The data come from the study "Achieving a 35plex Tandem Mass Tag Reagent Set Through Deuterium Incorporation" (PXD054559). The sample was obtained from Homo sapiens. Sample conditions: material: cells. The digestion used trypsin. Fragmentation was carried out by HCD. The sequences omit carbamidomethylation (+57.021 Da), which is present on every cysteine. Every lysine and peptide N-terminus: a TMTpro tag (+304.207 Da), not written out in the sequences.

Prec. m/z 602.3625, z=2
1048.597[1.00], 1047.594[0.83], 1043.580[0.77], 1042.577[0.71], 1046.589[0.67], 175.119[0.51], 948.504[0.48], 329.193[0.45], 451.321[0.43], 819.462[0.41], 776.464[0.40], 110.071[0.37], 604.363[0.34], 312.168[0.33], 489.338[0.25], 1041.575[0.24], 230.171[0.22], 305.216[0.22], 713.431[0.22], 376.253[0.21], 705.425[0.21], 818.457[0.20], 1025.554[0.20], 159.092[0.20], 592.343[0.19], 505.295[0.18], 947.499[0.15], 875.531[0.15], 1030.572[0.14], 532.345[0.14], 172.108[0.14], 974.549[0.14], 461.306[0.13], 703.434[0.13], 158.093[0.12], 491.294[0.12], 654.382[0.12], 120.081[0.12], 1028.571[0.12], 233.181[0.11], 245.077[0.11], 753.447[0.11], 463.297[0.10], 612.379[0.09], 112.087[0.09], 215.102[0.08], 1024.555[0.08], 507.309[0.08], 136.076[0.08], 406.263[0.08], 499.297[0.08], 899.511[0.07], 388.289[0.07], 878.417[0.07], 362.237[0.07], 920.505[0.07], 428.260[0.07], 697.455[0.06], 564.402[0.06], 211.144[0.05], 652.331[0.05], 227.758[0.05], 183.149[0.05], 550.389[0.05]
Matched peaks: y1 = 175.119, y3 = 329.193, y4 = 428.260, y5 = 499.297, y6 = 612.379, y7 = 713.431, b1 = 491.294, b2 = 592.343, b3 = 705.425, b4 = 776.464, b5 = 875.531, y1-NH3 = 158.093, y3-NH3 = 312.168, a1 = 463.297, immonium R-NH3 = 112.087, immonium W = 159.092, intact tag = 305.216
First choice: WTLAVPGR 99%
PTMs: only the fixed ones
Molecular formula: C50[13C]7H91N13[15N]2O13
Calculated monoisotopic mass: 1202.7096 Da
Bond coverage: 6 of 7
From protein: Guanine nucleotide-binding protein subunit beta-like protein 1 (GNB1L, Q9BYB4)